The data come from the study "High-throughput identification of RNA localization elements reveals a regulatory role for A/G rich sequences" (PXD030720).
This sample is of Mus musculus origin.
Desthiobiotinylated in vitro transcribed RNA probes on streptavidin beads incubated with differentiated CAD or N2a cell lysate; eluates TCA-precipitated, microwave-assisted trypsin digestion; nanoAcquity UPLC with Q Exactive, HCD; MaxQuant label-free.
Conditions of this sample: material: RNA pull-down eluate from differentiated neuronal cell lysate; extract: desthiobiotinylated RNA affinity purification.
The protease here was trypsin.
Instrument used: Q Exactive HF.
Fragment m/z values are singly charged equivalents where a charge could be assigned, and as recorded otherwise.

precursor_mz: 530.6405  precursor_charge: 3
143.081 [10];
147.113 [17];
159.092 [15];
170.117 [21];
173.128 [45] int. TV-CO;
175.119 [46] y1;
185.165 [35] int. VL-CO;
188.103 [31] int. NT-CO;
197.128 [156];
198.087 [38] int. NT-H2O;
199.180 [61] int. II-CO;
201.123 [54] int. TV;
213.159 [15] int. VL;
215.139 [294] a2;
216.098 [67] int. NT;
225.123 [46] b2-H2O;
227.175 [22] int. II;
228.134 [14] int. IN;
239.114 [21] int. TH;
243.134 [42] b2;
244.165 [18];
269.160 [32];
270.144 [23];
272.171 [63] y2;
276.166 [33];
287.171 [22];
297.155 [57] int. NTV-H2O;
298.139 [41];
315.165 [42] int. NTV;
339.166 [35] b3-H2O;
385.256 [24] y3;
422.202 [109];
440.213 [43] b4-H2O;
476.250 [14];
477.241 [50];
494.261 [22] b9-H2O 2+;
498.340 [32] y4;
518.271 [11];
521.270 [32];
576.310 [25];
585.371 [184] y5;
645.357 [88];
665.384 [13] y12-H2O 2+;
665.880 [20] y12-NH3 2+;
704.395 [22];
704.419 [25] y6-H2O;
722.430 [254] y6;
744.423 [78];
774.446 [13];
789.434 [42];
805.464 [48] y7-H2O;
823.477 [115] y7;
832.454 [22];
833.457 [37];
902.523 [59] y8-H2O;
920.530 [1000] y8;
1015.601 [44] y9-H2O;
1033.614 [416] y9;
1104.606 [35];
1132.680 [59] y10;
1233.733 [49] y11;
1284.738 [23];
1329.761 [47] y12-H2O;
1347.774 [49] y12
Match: EINTVLPTHSIIPR 99%
Elemental formula: C71H120N20O21; Calculated monoisotopic mass: 1588.8937 Da; Mass error: +3.8 ppm; Share of listed intensity explained: 78%; Backbone bonds with an ion: 12 of 13; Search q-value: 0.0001; Protein: Nitric oxide-associated protein 1 (Noa1, Q9JJG9); Location: 515-528; Organism: Mus musculus; Precursor neutral mass: 1588.900 Da; Order not shown by the fragments: E1-I2